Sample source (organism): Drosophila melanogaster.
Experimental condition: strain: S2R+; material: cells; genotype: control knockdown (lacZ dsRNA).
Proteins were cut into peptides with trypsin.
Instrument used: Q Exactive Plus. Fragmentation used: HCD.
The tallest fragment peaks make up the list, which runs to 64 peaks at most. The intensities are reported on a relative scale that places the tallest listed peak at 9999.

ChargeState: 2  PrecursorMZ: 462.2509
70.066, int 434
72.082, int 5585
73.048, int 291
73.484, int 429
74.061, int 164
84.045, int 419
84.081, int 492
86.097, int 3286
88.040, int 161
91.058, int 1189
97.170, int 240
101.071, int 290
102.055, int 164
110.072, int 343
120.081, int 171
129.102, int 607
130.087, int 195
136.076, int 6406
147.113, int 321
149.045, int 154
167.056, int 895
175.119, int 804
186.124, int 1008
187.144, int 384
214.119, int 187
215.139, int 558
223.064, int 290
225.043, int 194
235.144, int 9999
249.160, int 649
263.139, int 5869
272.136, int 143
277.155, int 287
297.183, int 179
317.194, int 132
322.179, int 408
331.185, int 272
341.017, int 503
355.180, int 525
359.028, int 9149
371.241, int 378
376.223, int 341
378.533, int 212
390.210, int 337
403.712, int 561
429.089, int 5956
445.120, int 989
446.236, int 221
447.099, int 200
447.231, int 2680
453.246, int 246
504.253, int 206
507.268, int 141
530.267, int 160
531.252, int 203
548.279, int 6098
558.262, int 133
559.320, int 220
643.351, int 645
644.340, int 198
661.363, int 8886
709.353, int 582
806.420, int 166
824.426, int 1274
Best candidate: VYLTGTNR
Chance of being right: 0.99
Mods: none; Precursor error: +0.0 ppm; Bond coverage: 6 of 7; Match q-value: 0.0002; Measured neutral mass: 922.487 Da
Peak annotations: 72.082 -> imm V; 74.061 -> imm T; 86.097 -> imm L/I; 136.076 -> imm Y; 175.119 -> y1; 187.144 -> int. LT-CO; 215.139 -> int. LT; 235.144 -> a2; 249.160 -> int. YL-CO; 263.139 -> b2; 272.136 -> y2-NH3; 277.155 -> int. YL; 322.179 -> y6-H2O²⁺; 331.185 -> y6²⁺; 376.223 -> b3; 390.210 -> y3; 403.712 -> y7-H2O²⁺; 447.231 -> y4; 453.246 -> parent-H2O²⁺; 530.267 -> y5-H2O; 531.252 -> y5-NH3; 548.279 -> y5; 643.351 -> y6-H2O; 644.340 -> y6-NH3; 661.363 -> y6; 806.420 -> y7-H2O; 824.426 -> y7